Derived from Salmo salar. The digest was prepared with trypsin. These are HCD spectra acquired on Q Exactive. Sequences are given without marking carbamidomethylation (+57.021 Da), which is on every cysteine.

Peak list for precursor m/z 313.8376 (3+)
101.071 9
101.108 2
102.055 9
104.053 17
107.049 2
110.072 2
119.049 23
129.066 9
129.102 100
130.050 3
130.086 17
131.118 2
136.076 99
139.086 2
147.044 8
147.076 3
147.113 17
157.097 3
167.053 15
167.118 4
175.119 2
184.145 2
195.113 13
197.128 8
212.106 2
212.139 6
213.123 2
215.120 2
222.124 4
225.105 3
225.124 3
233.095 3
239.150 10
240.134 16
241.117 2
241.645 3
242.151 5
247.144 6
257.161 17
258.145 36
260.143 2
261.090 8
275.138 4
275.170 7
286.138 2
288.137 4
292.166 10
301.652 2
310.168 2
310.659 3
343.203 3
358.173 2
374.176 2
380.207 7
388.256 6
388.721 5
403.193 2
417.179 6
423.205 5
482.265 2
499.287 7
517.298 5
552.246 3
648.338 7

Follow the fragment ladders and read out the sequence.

The neutral mass calculated from the precursor m/z 313.8376 and charge 3+ is 938.491 Da.

y series, C-terminal residue first, counted from water plus a proton (19.018):
y1 147.113: +128.095 = K
y2 275.170: +128.057 = Q
y3 388.256: +113.086 = L/I
y4 517.298: +129.042 = E
y5 648.338: +131.040 = M
Remainder from the last y ion to MH+: 291.16 = a gap that may be K + Y (this step gives no order)

b series, N-terminal residue first, counted from a proton (1.007):
b2 292.166: +291.159 = a gap that may be K + Y (this step gives no order)
b3 423.205: +131.039 = M
b4 552.246: +129.041 = E
Last b ion to MH+ minus water: 369.24 = a stretch of undetermined residues

Partial sequence: [291.159]MELQK. Mass does not tell L from I, so L stands for either.

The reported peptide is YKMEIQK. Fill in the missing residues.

Gap 291.159 -> YK (291.158)
Peptide mass: 938.490 Da (calculated).

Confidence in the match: very high
Peaks accounted for: y(1) at 147.113; y(2) at 275.170; y(3) at 388.256; y(4) at 517.298; y(5) at 648.338; y(6)^2 at 388.721; b(2) at 292.166; b(3) at 423.205; b(3)^2 at 212.106; b(4) at 552.246; y(1)-18 at 129.102; y(1)-17 at 130.086; y(2)-18 at 257.161; y(2)-17 at 258.145; y(4)-18 at 499.287; y(6)-17^2 at 380.207; b(2)-17 at 275.138; int ME-28 at 233.095; int IQ at 242.151; int KM at 260.143; int ME at 261.090; int MEI at 374.176; imm Q at 101.071; imm K at 101.108; imm E at 102.055; imm M at 104.053; imm Y at 136.076